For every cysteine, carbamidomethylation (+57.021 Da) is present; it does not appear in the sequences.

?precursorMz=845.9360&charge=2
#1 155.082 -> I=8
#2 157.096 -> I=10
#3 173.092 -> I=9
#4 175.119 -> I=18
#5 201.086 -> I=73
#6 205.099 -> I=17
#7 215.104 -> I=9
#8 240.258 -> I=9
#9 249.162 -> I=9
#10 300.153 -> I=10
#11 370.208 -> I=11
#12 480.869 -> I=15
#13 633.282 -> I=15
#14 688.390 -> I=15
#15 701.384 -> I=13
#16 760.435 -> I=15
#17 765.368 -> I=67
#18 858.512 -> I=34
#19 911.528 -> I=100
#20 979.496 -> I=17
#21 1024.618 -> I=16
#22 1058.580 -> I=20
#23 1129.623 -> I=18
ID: AEVDFAAEVAAQVAATK
Est. probability: 90%
Elemental formula: C74H119N19O26; Explained intensity: 39%; Backbone bonds with an ion: 6 of 16; Protein match: Elongation factor Ts (tsf, O82851); Species: Pseudomonas aeruginosa; Observed mass: 1689.857 Da; Residues whose order the peaks leave open: A1-E2, D4-F5, A7-E8, V9-A10, A11-K17
Peak assignments:
* 173.092 = a2
* 201.086 = b2
* 300.153 = b3
* 370.208 = internal VAAQ
* 633.282 = b6
* 688.390 = y7
* 858.512 = y9
* 1058.580 = y11
* 1129.623 = y12

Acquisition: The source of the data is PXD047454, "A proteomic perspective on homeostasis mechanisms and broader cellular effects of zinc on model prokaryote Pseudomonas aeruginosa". organism=Pseudomonas aeruginosa PAO1. Proteomic study of how zinc availability affects Pseudomonas aeruginosa, comparing cultures grown in M9 minimal medium with or without 14.2 µM added Zn2+. Strain MPAO1 and a cntM knockout unable to make the zinc-complexing metabolite pseudopaline were used, with biological triplicates analysed by both DDA and DIA. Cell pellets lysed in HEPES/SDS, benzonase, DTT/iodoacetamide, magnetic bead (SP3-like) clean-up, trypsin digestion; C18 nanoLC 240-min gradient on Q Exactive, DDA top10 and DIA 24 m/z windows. Peptides were generated by digestion with trypsin. Source instrument: Q Exactive.